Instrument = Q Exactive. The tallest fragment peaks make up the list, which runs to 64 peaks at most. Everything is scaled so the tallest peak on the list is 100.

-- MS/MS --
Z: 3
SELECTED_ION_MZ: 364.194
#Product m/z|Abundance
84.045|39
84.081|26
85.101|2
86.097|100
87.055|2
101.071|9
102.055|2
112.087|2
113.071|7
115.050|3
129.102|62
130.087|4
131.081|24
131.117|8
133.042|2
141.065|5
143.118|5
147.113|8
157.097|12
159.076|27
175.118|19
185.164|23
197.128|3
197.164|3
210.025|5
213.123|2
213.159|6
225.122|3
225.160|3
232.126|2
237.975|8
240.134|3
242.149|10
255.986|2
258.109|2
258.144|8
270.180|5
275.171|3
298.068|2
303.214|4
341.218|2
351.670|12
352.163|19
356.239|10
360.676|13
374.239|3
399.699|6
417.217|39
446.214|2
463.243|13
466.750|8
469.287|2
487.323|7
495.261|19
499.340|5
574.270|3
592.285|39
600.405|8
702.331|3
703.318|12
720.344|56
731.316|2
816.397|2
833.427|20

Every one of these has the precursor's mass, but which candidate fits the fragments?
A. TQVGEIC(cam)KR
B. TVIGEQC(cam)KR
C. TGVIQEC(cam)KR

Answer C: TGVIQEC(cam)KR. Matches (b and y ions) = 5 for A, 7 for B and 13 for C.

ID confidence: very strong, 99%
Fragment annotation: y1 (175.118), y2 (303.214), y3 (463.243), y3^2 (232.126), y4 (592.285), y5 (720.344), y5^2 (360.676), y6 (833.427), y6^2 (417.217), y7^2 (466.750), y8^2 (495.261), b2 (159.076), b3 (258.144), y3-NH3 (446.214), y4-H2O (574.270), y5-H2O (702.331), y5-NH3 (703.318), y5-H2O^2 (351.670), y5-NH3^2 (352.163), y6-NH3 (816.397), b2-H2O (141.065), b3-H2O (240.134), a2 (131.081), int(GV-CO) (129.102), int(GV) (157.097), int(VI-CO) (185.164), int(VI) (213.159), int(IQ) (242.149), int(QE) (258.109), int(GVI) (270.180), int(VIQ) (341.218), imm. E-H2O (84.045), imm. K-NH3 (84.081), imm. L/I (86.097), imm. Q (101.071), imm. E (102.055), imm. R-NH3 (112.087), imm. C(cam) (133.042)